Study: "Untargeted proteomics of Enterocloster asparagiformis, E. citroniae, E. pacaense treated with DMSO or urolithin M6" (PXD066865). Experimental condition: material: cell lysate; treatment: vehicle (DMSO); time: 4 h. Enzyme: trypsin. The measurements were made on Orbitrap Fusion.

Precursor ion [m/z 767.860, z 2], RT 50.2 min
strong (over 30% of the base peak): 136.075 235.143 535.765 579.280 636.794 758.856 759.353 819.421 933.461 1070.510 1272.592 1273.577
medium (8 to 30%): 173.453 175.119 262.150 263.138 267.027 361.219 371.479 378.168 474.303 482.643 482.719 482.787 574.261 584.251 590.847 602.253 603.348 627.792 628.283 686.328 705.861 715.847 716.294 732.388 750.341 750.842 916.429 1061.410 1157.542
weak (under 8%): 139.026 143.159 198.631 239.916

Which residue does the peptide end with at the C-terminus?
That is arginine (R).

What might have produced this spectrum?
YVDSHNSEELVSR
Match probability: 0.99

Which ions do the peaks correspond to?
y1+ = 175.119, y2+ = 262.150, y3+ = 361.219, y4+ = 474.303, y5+ = 603.348, y6+ = 732.388, y7+ = 819.421, y8+ = 933.461, y9+ = 1070.510, y9++ = 535.765, y10+ = 1157.542, y10++ = 579.280, y11+ = 1272.592, y11++ = 636.794, y12++ = 686.328, b2+ = 263.138, b3+ = 378.168, b5+ = 602.253, b6+ = 716.294, b9+ = 1061.410, b11+ = 1273.577, y8-NH3+ = 916.429, y11-H2O++ = 627.792, b5-H2O+ = 584.251, b11-H2O++ = 628.283, a2+ = 235.143, a5+ = 574.261, parent-H2O++ = 758.856, parent-NH3++ = 759.353, Imm-Y = 136.075

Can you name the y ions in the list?
y1, y2, y3, y4, y5, y6, y7, y8, y9, y10, y11 and y12.

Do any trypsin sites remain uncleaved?
There are none.

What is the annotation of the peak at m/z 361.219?
Peak m/z 361.219 -> y3+: the last 3 residues (VSR), charge 1+.

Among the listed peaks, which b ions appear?
b2, b3, b5, b6, b9 and b11.